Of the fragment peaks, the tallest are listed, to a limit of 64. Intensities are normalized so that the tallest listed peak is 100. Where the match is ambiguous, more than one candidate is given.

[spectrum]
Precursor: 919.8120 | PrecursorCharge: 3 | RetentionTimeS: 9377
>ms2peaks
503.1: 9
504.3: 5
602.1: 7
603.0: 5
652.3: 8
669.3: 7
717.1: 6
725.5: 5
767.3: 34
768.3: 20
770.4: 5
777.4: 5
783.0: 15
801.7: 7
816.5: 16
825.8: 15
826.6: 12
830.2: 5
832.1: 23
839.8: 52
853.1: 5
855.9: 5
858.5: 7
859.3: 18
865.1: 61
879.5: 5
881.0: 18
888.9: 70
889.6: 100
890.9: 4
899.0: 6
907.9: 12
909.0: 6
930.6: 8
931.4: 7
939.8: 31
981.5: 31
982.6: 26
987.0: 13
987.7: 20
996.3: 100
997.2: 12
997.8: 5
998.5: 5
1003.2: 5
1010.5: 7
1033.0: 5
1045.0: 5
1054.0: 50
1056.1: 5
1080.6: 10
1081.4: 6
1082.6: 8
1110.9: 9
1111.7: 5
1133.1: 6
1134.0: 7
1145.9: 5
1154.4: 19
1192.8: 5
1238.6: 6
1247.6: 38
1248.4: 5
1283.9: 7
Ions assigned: 652.3 (y7), 767.3 (y8 +D), 981.5 (y10 +TL), 1080.6 (y11 +V), 725.5 (b12++), 783.0 (b13++ +D), 839.8 (b14++ +I), 888.9 (b15++ +V), 939.8 (b16++ +T), 996.3 (b17++ +L), 1054.0 (b18++ +D), 1110.9 (b20++ +GG), 1154.4 (b21++ +S), 1247.6 (b23++ +GE), 930.6 (b16-H2O++), 768.3 (y8 iso1)
Potential peptides:
* [TMT6plex]-ITLPDGTHLGNTDIVTLDGGSGEVF (90%)
Modifications: a TMT 6/10/11-plex tag on the N-terminus
Molecular formula: C118[13C]4H194N29[15N]O42
Explained intensity: 48%
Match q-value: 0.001
From protein: Pyruvate, phosphate dikinase (PPDK, A0SNX6)
Species: Paratrimastix pyriformis
Observed mass: 2756.414 Da
Termini: one end was not made by the enzyme
Stretches of unproven order: I1-T12, G22-E23, V24-F25

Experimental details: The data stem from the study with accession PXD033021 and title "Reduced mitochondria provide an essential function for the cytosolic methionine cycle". The sample is from Paratrimastix pyriformis. Recorded for this sample: material: cells; tmt channels: differential centrifugation subcellular fractions (LOPIT). Digest: trypsin. Instrument: Orbitrap Fusion, CID. Fragment tolerance: 0.5 m/z.